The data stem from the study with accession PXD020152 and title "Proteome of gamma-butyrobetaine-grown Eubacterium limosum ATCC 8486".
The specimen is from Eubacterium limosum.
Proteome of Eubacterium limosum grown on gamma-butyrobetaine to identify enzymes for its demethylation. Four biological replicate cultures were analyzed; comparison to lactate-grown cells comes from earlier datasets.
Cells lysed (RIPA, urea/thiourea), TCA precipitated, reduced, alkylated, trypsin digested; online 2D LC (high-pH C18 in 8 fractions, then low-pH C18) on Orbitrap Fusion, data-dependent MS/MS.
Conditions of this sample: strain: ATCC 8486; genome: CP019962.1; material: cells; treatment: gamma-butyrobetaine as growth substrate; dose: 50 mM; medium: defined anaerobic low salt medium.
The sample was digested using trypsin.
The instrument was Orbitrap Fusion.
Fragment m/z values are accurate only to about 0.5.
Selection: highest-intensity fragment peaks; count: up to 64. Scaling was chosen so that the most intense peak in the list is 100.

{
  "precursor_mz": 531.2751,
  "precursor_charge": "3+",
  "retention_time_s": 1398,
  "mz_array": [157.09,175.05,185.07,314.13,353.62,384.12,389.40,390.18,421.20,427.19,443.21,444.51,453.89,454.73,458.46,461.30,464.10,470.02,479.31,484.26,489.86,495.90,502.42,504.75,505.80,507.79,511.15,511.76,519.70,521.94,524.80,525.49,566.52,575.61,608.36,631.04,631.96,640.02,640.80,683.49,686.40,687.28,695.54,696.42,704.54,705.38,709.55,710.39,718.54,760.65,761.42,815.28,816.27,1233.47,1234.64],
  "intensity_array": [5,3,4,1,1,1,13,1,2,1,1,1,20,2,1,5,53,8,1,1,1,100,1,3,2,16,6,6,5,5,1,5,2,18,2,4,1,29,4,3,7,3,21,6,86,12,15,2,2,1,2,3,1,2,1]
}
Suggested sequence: AIEEKDEAFIRDR - 0.99
Modified residues: none | Elemental formula: C68H110N20O24 | Theoretical neutral mass: 1590.8002 Da | Precursor error: +2.1 ppm | Share of listed intensity explained: 61% | Bond coverage: 8 of 12 | Precursor neutral mass: 1590.803 Da | Order not shown by the fragments: A8-D12
Interpreted peaks: {"y1": 175.05, "b2": 185.07, "y6^2": 389.40, "y7^2": 453.89, "y11-18^3": 464.10, "y11^3": 470.02, "y12^3": 507.79, "y8^2": 511.15, "p-18^3": 525.49, "y9^2": 575.61, "y10^2": 640.02, "b6": 686.40, "b6 isotope": 687.28, "y11-18^2": 695.54, "y11^2": 704.54, "b12^2": 709.55, "b7": 815.28, "b7 isotope": 816.27}